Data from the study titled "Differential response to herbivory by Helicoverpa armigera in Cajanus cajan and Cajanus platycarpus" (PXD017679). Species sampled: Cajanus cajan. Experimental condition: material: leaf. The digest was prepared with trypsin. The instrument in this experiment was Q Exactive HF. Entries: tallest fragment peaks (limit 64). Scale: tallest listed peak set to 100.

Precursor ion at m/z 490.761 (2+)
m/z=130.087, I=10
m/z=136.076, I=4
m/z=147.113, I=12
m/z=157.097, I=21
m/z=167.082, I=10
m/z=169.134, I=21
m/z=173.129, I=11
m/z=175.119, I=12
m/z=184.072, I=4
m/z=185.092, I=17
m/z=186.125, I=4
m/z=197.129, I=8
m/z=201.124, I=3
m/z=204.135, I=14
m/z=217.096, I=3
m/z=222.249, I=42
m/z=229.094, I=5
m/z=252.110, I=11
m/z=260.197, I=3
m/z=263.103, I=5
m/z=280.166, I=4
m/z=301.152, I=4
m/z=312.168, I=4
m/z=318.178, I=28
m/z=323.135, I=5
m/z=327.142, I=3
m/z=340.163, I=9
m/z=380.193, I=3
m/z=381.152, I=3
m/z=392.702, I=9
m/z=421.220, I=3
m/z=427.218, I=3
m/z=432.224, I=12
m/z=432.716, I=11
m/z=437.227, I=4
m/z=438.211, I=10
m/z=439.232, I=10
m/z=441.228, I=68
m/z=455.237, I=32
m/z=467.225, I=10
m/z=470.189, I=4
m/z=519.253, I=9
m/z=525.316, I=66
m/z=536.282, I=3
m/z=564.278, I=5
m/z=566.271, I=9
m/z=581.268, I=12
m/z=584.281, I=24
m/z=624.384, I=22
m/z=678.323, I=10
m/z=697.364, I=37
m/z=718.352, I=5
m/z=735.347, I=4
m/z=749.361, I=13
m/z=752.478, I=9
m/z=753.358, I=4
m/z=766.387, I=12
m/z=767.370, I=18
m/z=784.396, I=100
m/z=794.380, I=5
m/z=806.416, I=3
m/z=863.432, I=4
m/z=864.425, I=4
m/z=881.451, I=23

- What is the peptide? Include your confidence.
  VPSLEHNGK
Assignment confidence: 99%

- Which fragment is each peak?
  147.113 [y1], 204.135 [y2], 318.178 [y3], 455.237 [y4], 584.281 [y5], 697.364 [y6], 784.396 [y7], 392.702 [y7++], 881.451 [y8], 441.228 [y8++], 197.129 [b2], 130.087 [y1-NH3], 186.125 [y2-H2O], 301.152 [y3-NH3], 437.227 [y4-H2O], 438.211 [y4-NH3], 566.271 [y5-H2O], 766.387 [y7-H2O], 767.370 [y7-NH3], 863.432 [y8-H2O], 864.425 [y8-NH3], 432.224 [y8-H2O++], 432.716 [y8-NH3++], 380.193 [b7-H2O++], 169.134 [a2], 157.097 [internal-PS-CO], 167.082 [internal-PS-H2O], 173.129 [internal-SL-CO], 185.092 [internal-PS], 201.124 [internal-SL], 252.110 [internal-HN], 381.152 [internal-EHN], 427.218 [internal-PSLE], 467.225 [internal-SLEH], 564.278 [internal-PSLEH], 678.323 [internal-PSLEHN]

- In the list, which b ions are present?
  b2.

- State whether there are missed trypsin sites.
  No missed cleavages.